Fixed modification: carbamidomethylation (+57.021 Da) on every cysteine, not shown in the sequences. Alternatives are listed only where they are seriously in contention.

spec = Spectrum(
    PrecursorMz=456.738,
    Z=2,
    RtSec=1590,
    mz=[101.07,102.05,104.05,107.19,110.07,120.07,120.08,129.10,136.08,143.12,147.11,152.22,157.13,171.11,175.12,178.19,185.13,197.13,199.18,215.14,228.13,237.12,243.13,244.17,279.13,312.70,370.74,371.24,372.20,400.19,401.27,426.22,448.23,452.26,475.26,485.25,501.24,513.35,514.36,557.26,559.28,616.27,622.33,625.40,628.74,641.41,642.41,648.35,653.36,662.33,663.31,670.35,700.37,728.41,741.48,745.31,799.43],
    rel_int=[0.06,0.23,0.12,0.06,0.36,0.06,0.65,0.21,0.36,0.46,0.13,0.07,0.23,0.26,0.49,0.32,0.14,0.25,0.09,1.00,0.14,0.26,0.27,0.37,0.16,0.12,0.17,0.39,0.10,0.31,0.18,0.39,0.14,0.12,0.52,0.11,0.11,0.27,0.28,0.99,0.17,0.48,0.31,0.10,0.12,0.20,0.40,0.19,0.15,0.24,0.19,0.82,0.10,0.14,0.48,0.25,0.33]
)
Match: ELLMNHR
Conf.: leaning, 80%
Alternatives: n/a
Annotated peaks: 175.12 (y1 +R) | 426.22 (y3 +NH) | 557.26 (y4 +M) | 279.13 (y4^2+) | 670.35 (y5 +L) | 243.13 (b2 +EL) | 102.05 (a1) | 215.14 (a2) | 104.05 (imm M) | 110.07 (imm H)

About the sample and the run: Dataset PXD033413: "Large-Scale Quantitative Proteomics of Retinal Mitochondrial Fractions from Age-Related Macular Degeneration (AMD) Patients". The sample was sourced from Homo sapiens. Sample details: material: retinal pigment epithelium, organelle-enriched fraction; clinical group: no AMD (Minnesota Grading System stage 1). Proteolysis: trypsin. Acquired on Orbitrap Fusion Lumos.